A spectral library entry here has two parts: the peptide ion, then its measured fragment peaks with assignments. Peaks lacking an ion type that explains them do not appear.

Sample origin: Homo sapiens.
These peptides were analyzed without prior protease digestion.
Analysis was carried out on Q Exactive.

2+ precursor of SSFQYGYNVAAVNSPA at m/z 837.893
1287.603   5 b12
1188.531   9 b11
1171.514   6 b11-NH3
1117.493   15 b10
1100.464   3 b10-NH3
1046.459   16 b9
1029.438   6 b9-NH3
947.389   7 b8
930.361   4 b8-NH3
833.345   6 b7
815.332   3 b7-H2O
670.285   3 b6
629.328   4 y7
613.259   6 b5
612.300   4 y7-NH3
469.241   4 y5-H2O
450.199   8 b4
434.204   3 int. GYNV
388.183   5 y4
372.189   6 int. AVNS
371.155   5 y4-NH3
370.172   6 y4-H2O
356.192   6 int. NVAA
304.129   10 b3-H2O
301.150   3 int. VNS
285.155   3 int. NVA
276.134   14 int. FQ
274.139   21 y3
256.129   5 y3-H2O
214.119   3 int. NV
202.082   5 int. NS
187.108   100 y2
185.092   6 int. SP
Confidence: near certain

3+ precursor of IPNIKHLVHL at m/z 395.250
1070.644   100 y9
973.580   25 y8
859.549   14 y7
746.468   32 y6
703.422   8 b6
618.373   19 y5
478.784   9 y8-NH3^2+
478.310   8 int. KHLV
430.272   10 y7^2+
368.230   11 y3
357.554   30 y9^3+
325.188   14 b3
309.691   10 y5^2+
269.161   41 y2
251.150   10 y2-H2O
132.102   45 y1
Confidence: near certain